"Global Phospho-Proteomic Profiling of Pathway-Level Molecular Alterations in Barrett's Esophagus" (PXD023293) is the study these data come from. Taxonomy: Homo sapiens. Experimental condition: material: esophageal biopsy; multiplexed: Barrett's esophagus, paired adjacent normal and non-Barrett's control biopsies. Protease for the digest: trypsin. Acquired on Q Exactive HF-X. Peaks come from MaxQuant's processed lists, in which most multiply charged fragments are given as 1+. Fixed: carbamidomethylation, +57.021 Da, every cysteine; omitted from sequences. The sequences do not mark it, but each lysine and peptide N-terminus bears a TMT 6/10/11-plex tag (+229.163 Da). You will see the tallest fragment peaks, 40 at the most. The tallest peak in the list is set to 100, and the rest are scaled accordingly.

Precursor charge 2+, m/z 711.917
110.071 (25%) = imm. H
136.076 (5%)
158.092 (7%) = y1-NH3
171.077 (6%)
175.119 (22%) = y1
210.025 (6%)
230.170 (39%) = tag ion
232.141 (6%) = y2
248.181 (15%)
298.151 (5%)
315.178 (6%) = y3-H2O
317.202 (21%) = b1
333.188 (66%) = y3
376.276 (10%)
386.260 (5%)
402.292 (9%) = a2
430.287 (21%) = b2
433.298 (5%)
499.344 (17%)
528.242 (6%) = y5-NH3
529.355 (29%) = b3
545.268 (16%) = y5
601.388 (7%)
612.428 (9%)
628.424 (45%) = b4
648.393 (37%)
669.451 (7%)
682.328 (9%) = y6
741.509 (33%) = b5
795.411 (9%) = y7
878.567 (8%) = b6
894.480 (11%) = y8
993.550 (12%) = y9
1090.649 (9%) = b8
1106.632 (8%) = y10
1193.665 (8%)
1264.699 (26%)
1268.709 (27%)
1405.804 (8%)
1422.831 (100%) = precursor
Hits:
1. SIVVIHPDTGR (0.99)
Modifications: only the fixed ones
Intensity explained: 72%
Bonds covered: 9 of 10
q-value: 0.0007
Precursor neutral mass: 1421.819 Da
Stretches of unproven order: P7-D8